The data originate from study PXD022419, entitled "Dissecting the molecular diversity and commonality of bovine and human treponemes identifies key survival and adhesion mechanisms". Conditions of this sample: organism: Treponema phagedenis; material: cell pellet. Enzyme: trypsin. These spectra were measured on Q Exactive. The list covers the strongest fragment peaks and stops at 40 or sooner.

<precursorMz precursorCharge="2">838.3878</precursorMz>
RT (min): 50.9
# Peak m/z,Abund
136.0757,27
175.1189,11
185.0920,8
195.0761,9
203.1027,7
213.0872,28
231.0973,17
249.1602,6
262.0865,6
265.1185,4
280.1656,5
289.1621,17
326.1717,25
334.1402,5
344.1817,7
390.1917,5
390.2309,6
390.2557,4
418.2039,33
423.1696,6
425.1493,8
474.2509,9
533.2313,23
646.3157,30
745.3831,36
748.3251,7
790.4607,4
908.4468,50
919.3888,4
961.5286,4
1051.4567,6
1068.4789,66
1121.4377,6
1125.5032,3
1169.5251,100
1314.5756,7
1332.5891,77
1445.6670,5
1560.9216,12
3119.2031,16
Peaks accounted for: 136.0757: immonium Y; 175.1189: y1; 203.1027: a2; 213.0872: b2-H2O; 231.0973: b2; 262.0865: int(TC(+57.02)); 265.1185: int(YT); 289.1621: y2; 326.1717: b3-H2O; 344.1817: b3; 418.2039: y3; 423.1696: int(C(+57.02)YV); 425.1493: int(YTC(+57.02)); 533.2313: y4; 646.3157: y5; 745.3831: y6; 908.4468: y7; 1051.4567: y8-NH3; 1068.4789: y8; 1169.5251: y9; 1314.5756: y10-H2O; 1332.5891: y10; 1445.6670: y11
Top hit: ETIYTC(+57.02)YVIDENR
How sure: very high, 99%
Elemental formula: C72H110N18O26S
Monoisotopic mass: 1674.7559 Da
Intensity explained: 84%
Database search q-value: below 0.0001
Source protein: Magnesium transporter MgtE (mgtE, A0AAE6M6E6)
Position in protein: 164-176